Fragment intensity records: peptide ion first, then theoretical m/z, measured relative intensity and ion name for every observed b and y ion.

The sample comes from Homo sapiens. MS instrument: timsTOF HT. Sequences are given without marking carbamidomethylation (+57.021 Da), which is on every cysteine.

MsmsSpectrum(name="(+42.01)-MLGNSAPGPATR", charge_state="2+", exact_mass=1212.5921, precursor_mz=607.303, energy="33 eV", msms={444.257: (10000, "y4"), 598.331: (6323, "y6"), 867.403: (3132, "b9"), 927.464: (2771, "y10"), 545.239: (1566, "b5")})

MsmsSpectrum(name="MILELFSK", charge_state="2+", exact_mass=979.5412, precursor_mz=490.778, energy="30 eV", msms={623.340: (10000, "y5"), 381.213: (7651, "y3"), 234.145: (6733, "y2"), 245.132: (6631, "b2"), 494.297: (6328, "y4"), 736.424: (3164, "y6")})

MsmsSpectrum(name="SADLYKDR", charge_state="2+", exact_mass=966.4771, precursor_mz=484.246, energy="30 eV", msms={809.415: (10000, "y6"), 418.241: (8735, "y3"), 694.388: (7031, "y5"), 274.103: (4614, "b3"), 581.304: (3242, "y4"), 880.452: (3186, "y7")})

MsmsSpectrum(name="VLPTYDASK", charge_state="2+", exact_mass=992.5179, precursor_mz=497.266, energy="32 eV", msms={781.373: (10000, "y7"), 684.320: (6665, "y6"), 420.209: (5269, "y4"), 894.457: (4055, "y8"), 305.182: (3965, "y3"), 583.272: (3154, "y5")})

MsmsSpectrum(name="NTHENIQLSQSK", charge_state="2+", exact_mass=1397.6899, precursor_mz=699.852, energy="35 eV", msms={803.462: (10000, "y7"), 1183.607: (7578, "y10"), 950.469: (5654, "b8"), 482.199: (3665, "b4"), 562.320: (2422, "y5"), 709.326: (2299, "b6"), 917.505: (2299, "y8"), 1046.548: (2236, "y9"), 596.242: (1802, "b5")})

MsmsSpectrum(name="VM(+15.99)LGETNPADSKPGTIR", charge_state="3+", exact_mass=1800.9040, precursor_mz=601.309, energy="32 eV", msms={778.407: (10000, "y15²⁺"), 446.272: (7437, "y4"), 851.925: (7178, "y16²⁺"), 521.288: (6152, "y10²⁺"), 1041.569: (5752, "y10"), 247.111: (5679, "b2"), 543.325: (4614, "y5"), 578.309: (4285, "y11²⁺"), 671.420: (3735, "y6"), 693.355: (3735, "y13²⁺"), 389.251: (3552, "y3"), 1155.612: (2637, "y11"), 873.479: (2563, "y8"), 360.195: (2271, "b3"), 929.440: (2271, "b9"), 944.516: (2087, "y9"), 761.350: (2014, "b7"), 1256.659: (1978, "y12"), 721.865: (1941, "y14²⁺"), 628.833: (1904, "y12²⁺"), 1044.467: (1868, "b10"), 647.307: (1648, "b6"), 546.259: (1538, "b5"), 1442.723: (1172, "y14"), 437.243: (1025, "y8²⁺"), 758.452: (989, "y7")})

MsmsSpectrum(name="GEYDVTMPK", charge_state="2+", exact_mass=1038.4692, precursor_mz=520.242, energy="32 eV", msms={853.412: (10000, "y7"), 690.349: (8750, "y6"), 575.322: (8584, "y5"), 244.166: (5249, "y2"), 476.254: (5166, "y4"), 465.162: (3999, "b4")})

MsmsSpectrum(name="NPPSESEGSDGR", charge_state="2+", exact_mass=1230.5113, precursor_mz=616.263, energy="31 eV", msms={232.140: (10000, "y2"), 707.295: (5708, "y7"), 525.230: (2452, "b5"), 1020.423: (2358, "y10"), 836.338: (1698, "y8"), 923.370: (1462, "y9")})

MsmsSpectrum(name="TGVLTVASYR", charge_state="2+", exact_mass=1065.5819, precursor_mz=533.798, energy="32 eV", msms={809.452: (10000, "y7"), 258.145: (4885, "b3"), 696.367: (4741, "y6"), 425.214: (2844, "y3"), 371.229: (2443, "b4"), 496.251: (2156, "y4"), 595.320: (2097, "y5"), 908.520: (1407, "y8")})

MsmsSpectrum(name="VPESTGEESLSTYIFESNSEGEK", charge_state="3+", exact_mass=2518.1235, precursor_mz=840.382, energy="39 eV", msms={1003.447: (10000, "y18²⁺"), 750.326: (8906, "y7"), 1026.438: (8237, "y9"), 1029.474: (6807, "b10"), 879.369: (6133, "y8"), 1302.585: (6050, "y11"), 916.389: (5630, "b9"), 700.315: (4539, "b7"), 1139.521: (3110, "y10"), 829.357: (3025, "b8"), 663.294: (2773, "y6"), 1116.505: (2773, "b11")})

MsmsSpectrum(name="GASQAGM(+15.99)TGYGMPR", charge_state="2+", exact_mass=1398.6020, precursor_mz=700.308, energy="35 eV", msms={460.234: (10000, "y4"), 1056.460: (7578, "y10"), 680.318: (7031, "y6"), 415.194: (3828, "b5"), 623.297: (2578, "y5"), 985.423: (2578, "y9")})